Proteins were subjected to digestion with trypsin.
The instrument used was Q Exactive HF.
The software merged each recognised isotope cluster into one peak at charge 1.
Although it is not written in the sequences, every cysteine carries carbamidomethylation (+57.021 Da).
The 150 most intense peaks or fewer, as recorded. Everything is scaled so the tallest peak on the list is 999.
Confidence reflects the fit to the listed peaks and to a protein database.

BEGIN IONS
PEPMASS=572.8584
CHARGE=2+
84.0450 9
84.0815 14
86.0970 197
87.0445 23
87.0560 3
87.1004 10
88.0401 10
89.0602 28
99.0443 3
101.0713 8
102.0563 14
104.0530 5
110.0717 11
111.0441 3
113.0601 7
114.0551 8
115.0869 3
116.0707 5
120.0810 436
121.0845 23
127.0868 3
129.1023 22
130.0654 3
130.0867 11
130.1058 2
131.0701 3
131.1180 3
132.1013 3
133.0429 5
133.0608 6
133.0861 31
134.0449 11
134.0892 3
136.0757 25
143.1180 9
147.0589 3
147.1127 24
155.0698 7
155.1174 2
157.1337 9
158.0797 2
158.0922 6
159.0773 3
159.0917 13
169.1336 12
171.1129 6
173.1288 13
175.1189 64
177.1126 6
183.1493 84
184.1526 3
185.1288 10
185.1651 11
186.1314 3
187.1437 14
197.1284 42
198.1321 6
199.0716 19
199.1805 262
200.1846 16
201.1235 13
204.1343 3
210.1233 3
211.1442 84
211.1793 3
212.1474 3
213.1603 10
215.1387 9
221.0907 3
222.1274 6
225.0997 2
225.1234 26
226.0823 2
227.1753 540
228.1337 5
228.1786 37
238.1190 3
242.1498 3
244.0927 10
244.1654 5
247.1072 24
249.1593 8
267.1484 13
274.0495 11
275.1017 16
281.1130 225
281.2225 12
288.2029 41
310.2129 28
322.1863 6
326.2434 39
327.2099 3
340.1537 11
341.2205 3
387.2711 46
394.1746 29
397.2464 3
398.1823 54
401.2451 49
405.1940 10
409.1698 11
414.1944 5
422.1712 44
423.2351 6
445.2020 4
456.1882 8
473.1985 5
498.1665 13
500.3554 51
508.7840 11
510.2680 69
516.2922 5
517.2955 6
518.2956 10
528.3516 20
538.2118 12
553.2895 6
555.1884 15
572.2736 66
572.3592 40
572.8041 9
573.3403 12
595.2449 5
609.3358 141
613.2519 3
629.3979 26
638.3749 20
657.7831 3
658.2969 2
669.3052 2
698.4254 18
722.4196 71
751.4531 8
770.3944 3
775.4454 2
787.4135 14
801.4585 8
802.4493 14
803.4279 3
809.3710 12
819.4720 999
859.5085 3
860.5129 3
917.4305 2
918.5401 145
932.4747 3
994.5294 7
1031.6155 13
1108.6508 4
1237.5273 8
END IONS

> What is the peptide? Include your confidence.
LLVPLVSTFR
ID confidence: 99%

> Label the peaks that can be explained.
y7 at 819.47 | b2 at 227.18 | immonium F at 120.08 | a2 at 199.18 | immonium L/I at 86.10 | y8 at 918.54 | y5 at 609.34 | internal-PL at 211.14 | internal-PL-CO at 183.15 | y6 at 722.42 | y4 at 510.27 | y1 at 175.12 | internal-VP at 197.13 | b3 at 326.24 | b2 iso1 at 228.18 | internal-LVP at 310.21 | immonium F iso1 at 121.08 | a2 iso1 at 200.18 | y7-NH3 at 802.45 | y9 at 1031.62 | internal-VP-CO at 169.13 | internal-LV-CO at 185.17 | internal-LV at 213.16 | immonium L/I iso1 at 87.10 | y7-H2O at 801.46 | y1-NH3 at 158.09 | y2 at 322.19 | internal-VP iso1 at 198.13 | y3 at 423.24 | internal-PL iso1 at 212.15 | internal-PLVS at 397.25 | internal-PL-CO iso1 at 184.15

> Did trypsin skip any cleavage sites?
No site was missed.

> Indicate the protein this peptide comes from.
Annexin D6 (ANN6, Q9LX08), residues 148 to 157 (other genes whose proteins hold it: 3).